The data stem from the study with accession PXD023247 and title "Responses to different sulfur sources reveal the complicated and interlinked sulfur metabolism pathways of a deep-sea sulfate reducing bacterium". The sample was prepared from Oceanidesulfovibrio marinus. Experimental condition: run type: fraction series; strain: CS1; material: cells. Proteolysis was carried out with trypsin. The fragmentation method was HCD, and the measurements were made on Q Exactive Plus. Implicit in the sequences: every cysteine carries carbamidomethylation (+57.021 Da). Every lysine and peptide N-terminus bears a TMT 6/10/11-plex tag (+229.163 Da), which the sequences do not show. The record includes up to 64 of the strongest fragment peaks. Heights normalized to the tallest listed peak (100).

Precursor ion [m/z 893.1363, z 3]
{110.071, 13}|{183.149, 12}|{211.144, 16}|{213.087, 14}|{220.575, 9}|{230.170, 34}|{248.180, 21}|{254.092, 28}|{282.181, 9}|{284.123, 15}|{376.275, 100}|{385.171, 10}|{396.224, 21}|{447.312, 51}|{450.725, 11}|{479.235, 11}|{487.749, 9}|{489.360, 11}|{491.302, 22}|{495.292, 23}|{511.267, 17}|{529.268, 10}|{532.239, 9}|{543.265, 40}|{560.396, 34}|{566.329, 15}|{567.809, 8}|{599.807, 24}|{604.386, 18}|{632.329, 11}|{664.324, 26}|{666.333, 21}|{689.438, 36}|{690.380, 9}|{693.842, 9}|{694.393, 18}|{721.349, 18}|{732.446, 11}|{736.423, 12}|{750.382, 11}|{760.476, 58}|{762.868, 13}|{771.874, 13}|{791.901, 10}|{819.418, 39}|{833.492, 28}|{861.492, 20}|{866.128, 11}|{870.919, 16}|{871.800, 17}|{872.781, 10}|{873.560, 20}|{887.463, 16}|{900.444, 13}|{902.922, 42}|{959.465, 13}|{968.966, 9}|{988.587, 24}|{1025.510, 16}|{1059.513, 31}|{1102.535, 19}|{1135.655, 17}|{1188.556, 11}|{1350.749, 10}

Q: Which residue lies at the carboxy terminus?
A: Lysine, i.e. K.

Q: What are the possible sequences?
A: SM[Oxidation]TTPHGQLENTFDIAELAK (prob. 0.99)

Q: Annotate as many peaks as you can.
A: y1 (376.275), y2 (447.312), y3 (560.396), y4 (689.438), y5 (760.476), y6 (873.560), y7 (988.587), y8 (1135.655), y10 (1350.749), b4 (666.333), b6 (900.444), b6(2+) (450.725), b7(2+) (479.235), b8(2+) (543.265), b9(2+) (599.807), b10(2+) (664.324), b11(2+) (721.349), b12(2+) (771.874), b14(2+) (902.922), b15(2+) (959.465), b12-H2O(2+) (762.868), p-CH4SO(3+) (871.800), p-NH3(3+) (887.463), imm H (110.071), intact tag (230.170)

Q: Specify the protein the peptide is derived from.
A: 2-oxoacid:ferredoxin oxidoreductase subunit beta (DQK91_11440, A0A6P1ZIK0), residues 147 to 166; it is shared, with other genes numbering 1.

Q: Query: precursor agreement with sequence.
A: The m/z should be 893.1351 in theory, so the error is +1.3 ppm.

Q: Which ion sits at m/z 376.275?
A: m/z 376.275 = y1; the last residue (K), charge 1+.